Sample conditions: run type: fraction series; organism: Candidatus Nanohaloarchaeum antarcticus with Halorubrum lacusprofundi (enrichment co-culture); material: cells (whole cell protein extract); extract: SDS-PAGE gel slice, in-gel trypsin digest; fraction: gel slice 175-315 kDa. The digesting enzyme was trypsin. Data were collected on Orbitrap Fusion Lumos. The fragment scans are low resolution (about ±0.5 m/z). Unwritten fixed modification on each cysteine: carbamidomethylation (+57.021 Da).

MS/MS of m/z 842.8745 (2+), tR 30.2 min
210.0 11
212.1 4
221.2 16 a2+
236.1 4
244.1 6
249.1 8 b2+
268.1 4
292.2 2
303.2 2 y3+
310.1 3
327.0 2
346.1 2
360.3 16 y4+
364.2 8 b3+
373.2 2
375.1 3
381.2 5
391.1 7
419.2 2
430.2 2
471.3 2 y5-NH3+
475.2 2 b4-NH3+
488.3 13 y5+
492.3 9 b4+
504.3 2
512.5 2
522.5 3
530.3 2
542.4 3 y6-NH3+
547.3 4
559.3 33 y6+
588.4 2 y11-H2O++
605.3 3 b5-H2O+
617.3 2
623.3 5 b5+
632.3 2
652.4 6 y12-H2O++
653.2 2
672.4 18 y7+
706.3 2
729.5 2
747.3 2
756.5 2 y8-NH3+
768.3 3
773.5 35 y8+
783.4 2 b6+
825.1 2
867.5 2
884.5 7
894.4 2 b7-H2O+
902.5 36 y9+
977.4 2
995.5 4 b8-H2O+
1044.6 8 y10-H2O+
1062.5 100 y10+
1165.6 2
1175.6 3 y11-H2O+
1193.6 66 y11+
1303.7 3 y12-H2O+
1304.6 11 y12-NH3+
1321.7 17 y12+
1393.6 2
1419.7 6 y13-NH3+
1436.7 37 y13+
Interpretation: TFDQMCETIAQGGAR
Assignment confidence: confident, 99%
Modified residues: only the fixed ones | Mass error: -0.0 ppm | Matched intensity: 82% | Observed mass: 1683.734 Da